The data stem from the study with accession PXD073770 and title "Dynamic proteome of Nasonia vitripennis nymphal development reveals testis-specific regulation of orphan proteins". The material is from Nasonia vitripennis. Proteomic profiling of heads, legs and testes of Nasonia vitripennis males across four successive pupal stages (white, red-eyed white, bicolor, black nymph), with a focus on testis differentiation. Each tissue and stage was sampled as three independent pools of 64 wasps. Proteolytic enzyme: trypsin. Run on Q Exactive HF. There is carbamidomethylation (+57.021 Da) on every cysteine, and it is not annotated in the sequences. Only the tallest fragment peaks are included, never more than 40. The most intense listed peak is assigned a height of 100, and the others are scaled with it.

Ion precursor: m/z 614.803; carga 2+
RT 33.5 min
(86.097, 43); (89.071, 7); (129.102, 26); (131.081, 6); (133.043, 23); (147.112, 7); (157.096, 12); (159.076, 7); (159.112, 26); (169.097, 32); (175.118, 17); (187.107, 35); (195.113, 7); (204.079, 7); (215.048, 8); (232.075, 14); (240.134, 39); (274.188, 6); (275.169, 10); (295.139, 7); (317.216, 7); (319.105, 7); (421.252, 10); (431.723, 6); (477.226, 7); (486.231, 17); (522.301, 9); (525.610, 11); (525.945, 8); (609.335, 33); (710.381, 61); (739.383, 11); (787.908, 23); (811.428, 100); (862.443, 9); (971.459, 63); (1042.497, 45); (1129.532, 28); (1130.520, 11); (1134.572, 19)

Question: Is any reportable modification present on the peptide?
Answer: No modification to report.

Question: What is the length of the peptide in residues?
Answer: The peptide has 11 residues.

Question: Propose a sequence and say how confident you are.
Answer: VSACTTSTFVR (99%)

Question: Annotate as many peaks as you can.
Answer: 175.12 = y1, 274.19 = y2, 421.25 = y3, 522.30 = y4, 609.34 = y5, 710.38 = y6, 811.43 = y7, 971.46 = y8, 486.23 = y8^2, 1042.50 = y9, 1129.53 = y10, 187.11 = b2, 477.23 = y8-18^2, 169.10 = b2-18, 240.13 = b3-18, 159.11 = a2, 131.08 = int SA-28, 159.08 = int SA, 204.08 = int AC-28, 232.08 = int AC, 319.11 = int SAC, 133.04 = Imm-C(cam)

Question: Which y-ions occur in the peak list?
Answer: y1, y2, y3, y4, y5, y6, y7, y8, y9 and y10.